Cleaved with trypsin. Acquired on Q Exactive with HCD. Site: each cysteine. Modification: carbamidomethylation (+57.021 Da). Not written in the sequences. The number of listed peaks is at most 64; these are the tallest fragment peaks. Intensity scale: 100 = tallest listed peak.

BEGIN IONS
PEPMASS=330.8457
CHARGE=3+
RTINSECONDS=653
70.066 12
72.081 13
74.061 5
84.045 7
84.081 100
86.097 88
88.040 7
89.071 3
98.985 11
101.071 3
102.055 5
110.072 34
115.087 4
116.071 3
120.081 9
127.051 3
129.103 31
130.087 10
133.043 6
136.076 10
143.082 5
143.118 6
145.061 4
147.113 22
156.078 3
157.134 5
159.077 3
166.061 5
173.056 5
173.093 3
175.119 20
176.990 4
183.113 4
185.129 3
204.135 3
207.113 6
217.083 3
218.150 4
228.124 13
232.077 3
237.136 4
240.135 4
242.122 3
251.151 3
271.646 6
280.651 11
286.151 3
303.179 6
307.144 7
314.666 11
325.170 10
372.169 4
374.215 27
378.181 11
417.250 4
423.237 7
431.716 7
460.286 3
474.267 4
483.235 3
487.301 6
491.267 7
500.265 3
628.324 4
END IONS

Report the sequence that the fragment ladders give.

The precursor's neutral mass is 989.515 Da, given m/z 330.8457 and charge 3+.

We read the y series from the C-terminus, starting from water plus a proton (19.018):
y1 147.113: +128.095 = K
y2 307.144: +160.031 = C(+57.02)
y3 378.181: +71.037 = A
y4 491.267: +113.086 = L/I
y5 628.324: +137.057 = H
From the final y ion to the whole peptide (MH+): 362.20 = an unread stretch

Reading, N- to C-terminus: <362.20>HLACK (unresolved stretches are given as masses). L = Leu or Ile.

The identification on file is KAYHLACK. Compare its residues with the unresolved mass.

362.20: KAY, 362.195 by calculation
Peptide mass: 989.512 Da (calculated).

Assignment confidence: 99%
Ions assigned: y1 2+ at 74.061; K-NH3 immonium at 84.081; L/I immonium at 86.097; H immonium at 110.072; y1-H2O at 129.103; y1-NH3 at 130.087; C(cam) immonium at 133.043; Y immonium at 136.076; y1 at 147.113; b2-NH3 at 183.113; b4-NH3 2+ at 242.122; y2 at 307.144; y5 2+ at 314.666; prec-NH3 3+ at 325.170; internal AYH at 372.169; y3 at 378.181; y7 2+ at 431.716; b4-NH3 at 483.235; y4 at 491.267; b4 at 500.265; y5 at 628.324